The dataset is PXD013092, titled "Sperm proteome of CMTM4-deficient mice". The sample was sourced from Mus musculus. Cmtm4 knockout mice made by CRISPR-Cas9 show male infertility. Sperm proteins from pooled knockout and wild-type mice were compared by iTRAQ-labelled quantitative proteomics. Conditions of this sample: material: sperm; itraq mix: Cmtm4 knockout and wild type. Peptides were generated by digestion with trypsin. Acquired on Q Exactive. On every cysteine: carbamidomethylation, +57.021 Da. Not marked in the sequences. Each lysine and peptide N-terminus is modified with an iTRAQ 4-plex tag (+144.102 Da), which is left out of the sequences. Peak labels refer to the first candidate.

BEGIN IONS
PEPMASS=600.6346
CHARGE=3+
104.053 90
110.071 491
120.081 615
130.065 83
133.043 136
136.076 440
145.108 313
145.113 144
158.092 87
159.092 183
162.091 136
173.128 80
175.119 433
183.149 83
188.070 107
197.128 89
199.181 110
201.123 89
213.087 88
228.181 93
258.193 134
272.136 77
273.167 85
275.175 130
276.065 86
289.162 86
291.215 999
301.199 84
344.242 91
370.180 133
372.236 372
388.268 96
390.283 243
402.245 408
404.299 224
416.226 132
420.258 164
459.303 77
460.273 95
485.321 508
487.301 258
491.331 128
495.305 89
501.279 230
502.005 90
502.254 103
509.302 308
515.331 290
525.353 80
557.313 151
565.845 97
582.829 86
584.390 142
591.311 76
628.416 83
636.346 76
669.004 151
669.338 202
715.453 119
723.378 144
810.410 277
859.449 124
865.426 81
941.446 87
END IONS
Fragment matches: 120.081 = immonium F | 485.321 = b4 | 175.119 = y1 | 372.236 = b3 | 145.108 = intact tag | 810.410 = y7 | 723.378 = y6 | 584.390 = b5 | 133.043 = immonium C(cam) | 859.449 = b7 | 344.242 = a3 | 104.053 = immonium M | 941.446 = y8 | 158.092 = y1-NH3 | 273.167 = b2 | 636.346 = y5
Leading candidate: GAVLVCDMSSNFLSR
Estimated confidence: very high
Next best: none
PTMs: only the fixed ones
Formula: C73[13C]3H126N21[15N]O24S2
Theoretical neutral mass: 1798.8828 Da
Error: -0.4 ppm
Share of listed intensity explained: 31%
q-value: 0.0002
Protein match: Phosphoserine aminotransferase (Psat1, Q99K85)
Location: 170-184
Organism: Mus musculus
Measured neutral mass: 1798.882 Da